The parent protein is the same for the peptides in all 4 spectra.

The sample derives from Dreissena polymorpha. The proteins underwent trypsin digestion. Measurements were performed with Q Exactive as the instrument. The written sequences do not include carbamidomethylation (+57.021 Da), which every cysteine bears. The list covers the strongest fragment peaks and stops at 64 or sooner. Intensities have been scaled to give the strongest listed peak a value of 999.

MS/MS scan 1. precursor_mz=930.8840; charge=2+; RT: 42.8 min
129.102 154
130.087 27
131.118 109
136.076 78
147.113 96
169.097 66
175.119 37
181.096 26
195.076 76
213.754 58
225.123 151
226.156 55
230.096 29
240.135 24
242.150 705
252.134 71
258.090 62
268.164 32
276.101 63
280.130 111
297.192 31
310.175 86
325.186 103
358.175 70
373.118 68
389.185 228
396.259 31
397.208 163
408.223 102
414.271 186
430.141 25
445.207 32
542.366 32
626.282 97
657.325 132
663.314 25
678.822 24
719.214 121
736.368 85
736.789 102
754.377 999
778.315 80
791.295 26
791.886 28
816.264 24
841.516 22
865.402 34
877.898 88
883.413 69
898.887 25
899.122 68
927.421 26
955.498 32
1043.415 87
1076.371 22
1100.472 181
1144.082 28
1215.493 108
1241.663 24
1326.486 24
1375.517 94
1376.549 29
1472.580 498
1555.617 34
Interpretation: LQM(ox)PCDGCEPPYSYK, probability 99%
Peak annotations: y_1-H2O (129.102), y_1-NH3 (130.087), imm. Y (136.076), y_1 (147.113), b_2-NH3 (225.123), internal PC-CO (230.096), b_2 (242.150), internal PC (258.090), internal QM(ox) (276.101), y_2 (310.175), b_3-CH4SO (325.186), internal PPY (358.175), internal PCD (373.118), b_3 (389.185), y_3 (397.208), internal PCDG (430.141), internal PPYS (445.207), y_5 (657.325), internal PCDGCE (719.214), y_6-H2O (736.368), y_12++ (736.789), y_6 (754.377), y_7-H2O (865.402), y_7 (883.413), precursor-CH4SO++ (898.887), y_9 (1100.472), y_10 (1215.493), y_11 (1375.517), y_12 (1472.580), y_13-CH4SO (1555.617)

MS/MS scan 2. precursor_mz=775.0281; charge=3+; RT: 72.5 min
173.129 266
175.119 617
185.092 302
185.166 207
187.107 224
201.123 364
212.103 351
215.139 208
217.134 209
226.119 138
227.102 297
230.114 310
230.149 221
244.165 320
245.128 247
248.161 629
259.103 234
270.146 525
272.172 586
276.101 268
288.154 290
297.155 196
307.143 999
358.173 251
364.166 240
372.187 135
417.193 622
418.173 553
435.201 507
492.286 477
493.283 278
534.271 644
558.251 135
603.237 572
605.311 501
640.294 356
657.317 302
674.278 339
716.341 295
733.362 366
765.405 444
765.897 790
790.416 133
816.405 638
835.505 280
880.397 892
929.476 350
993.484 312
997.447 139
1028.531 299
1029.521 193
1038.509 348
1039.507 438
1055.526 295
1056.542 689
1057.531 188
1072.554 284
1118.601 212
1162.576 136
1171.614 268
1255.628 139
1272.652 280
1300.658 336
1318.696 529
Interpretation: VSGNLDAPEGGFDAIM(ox)QAVQCK, probability 99%
Peak annotations: b_2 (187.107), b_3-H2O (226.119), internal SGN (259.103), y_2 (307.143), b_4 (358.173), internal SGNL (372.187), y_3-H2O (417.193), y_3-NH3 (418.173), y_3 (435.201), y_4 (534.271), internal PEGGFD (603.237), y_5 (605.311), b_7-NH3 (640.294), b_7 (657.317), y_6-NH3 (716.341), y_6 (733.362), y_7-CH4SO (816.405), y_7 (880.397), y_8 (993.484), b_11 (997.447)

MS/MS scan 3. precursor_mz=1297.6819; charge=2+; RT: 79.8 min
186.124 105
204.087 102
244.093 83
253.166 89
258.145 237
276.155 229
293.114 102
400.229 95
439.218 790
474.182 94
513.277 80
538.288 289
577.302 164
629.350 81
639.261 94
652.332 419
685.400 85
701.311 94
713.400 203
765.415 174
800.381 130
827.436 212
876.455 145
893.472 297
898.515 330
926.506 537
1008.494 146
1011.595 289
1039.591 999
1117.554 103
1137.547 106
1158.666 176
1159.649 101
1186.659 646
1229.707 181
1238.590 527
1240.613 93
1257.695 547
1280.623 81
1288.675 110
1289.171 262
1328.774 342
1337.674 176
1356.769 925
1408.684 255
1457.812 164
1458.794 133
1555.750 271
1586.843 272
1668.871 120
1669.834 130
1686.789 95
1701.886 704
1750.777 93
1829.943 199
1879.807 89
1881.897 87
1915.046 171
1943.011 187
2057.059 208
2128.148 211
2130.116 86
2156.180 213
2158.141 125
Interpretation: IRENSINVIFAVTEDQLNVYEK, probability 99%
Peak annotations: internal EN (244.093), b_2-NH3 (253.166), y_2-H2O (258.145), y_2 (276.155), internal YE (293.114), y_3 (439.218), internal TEDQ (474.182), b_4 (513.277), y_4 (538.288), b_11++ (629.350), y_5 (652.332), a_6 (685.400), b_6 (713.400), y_6 (765.415), b_7 (827.436), y_7-NH3 (876.455), y_7 (893.472), a_8 (898.515), b_8 (926.506), y_8 (1008.494), a_9 (1011.595), b_9 (1039.591), y_9 (1137.547), a_10 (1158.666), b_10 (1186.659), a_11 (1229.707), y_10 (1238.590), b_11 (1257.695), precursor-H2O++ (1288.675), precursor-NH3++ (1289.171), a_12 (1328.774), y_11 (1337.674), b_12 (1356.769), y_12 (1408.684), b_13 (1457.812), y_13 (1555.750), b_14 (1586.843), y_14 (1668.871), b_15 (1701.886), b_16 (1829.943), b_17 (1943.011), b_18 (2057.059)

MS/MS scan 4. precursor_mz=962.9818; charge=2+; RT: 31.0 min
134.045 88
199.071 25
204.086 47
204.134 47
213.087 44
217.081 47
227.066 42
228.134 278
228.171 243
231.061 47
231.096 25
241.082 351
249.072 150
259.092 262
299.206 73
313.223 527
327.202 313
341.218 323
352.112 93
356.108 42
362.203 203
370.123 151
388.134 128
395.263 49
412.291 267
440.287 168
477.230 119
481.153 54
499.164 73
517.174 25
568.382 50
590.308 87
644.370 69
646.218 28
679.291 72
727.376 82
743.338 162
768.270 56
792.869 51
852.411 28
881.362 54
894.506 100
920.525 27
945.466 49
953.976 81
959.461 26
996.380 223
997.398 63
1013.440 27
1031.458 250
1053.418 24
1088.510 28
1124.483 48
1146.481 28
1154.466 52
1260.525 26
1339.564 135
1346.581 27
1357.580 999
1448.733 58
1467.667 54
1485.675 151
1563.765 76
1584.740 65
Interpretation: LGGIVKPNDGSCHLDGTGK, probability 99%
Peak annotations: y_2 (204.134), b_3 (228.134), internal VK (228.171), a_4 (313.223), internal GGIV (327.202), b_4 (341.218), y_4 (362.203), a_5 (412.291), b_5 (440.287), y_5 (477.230), b_6 (568.382), y_6 (590.308), y_13++ (679.291), y_7 (727.376), y_14++ (743.338), y_15++ (792.869), b_17-H2O++ (852.411), b_9 (894.506), precursor-H2O++ (953.976), y_10-H2O (1013.440), y_10 (1031.458), y_11 (1146.481), y_12 (1260.525), y_13-H2O (1339.564), y_13 (1357.580), b_14 (1448.733), y_14-H2O (1467.667), y_14 (1485.675), b_15 (1563.765), y_15 (1584.740)

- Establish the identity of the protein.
  Integrin beta (DPMN_036861, A0A9D4MDC5).

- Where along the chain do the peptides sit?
  LQMPCDGCEPPYSYK (71-85), VSGNLDAPEGGFDAIMQAVQCK (106-127), LGGIVKPNDGSCHLDGTGK (156-174), IRENSINVIFAVTEDQLNVYEK (193-214).

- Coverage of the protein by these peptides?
  In residues: 78 of 680, or 11%.